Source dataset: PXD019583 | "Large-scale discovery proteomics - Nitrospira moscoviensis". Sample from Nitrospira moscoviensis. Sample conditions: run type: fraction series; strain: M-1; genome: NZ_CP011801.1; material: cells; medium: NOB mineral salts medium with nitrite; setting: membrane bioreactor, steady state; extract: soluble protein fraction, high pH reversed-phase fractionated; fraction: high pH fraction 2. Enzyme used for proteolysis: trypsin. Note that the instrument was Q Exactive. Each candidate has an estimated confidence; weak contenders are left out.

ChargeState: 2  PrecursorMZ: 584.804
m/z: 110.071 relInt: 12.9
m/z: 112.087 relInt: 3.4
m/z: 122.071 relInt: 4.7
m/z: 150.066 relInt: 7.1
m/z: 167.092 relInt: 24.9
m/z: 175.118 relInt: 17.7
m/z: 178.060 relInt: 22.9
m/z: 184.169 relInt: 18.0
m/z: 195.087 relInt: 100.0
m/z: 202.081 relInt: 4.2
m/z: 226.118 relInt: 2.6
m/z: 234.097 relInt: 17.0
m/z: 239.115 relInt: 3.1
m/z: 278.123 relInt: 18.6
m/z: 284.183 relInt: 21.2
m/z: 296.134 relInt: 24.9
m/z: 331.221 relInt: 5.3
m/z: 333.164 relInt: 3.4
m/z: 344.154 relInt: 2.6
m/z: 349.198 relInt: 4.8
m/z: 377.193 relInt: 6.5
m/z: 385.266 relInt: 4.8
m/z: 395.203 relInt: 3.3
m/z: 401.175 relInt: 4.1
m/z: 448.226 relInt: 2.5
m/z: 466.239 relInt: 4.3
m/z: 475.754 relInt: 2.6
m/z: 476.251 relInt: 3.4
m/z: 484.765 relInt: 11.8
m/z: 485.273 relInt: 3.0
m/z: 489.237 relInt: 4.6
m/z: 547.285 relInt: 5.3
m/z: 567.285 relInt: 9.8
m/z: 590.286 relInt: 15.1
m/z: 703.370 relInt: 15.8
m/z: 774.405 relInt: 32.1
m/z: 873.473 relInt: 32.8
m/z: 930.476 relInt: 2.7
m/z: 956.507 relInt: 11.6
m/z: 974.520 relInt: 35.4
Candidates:
1. GHTVAITAGGER: almost certain, 99%
Share of listed intensity explained: 72% | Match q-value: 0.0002 | Protein's organism: Nitrospira moscoviensis | Residues the ladder does not order: G1-H2, A8-E11
Assigned peaks:
195.087,b2
974.520,y10
873.473,y9
774.405,y8
167.092,a2
296.134,b3
278.123,b3-H2O
175.118,y1
703.370,y7
590.286,y6
110.071,imm H
956.507,y10-H2O
377.193,b4-H2O
547.285,y11-H2O²⁺
489.237,y5
466.239,b5
401.175,y4-NH3
112.087,imm R-NH3
395.203,b4
239.115,int(HT)
344.154,y3-NH3
448.226,b5-H2O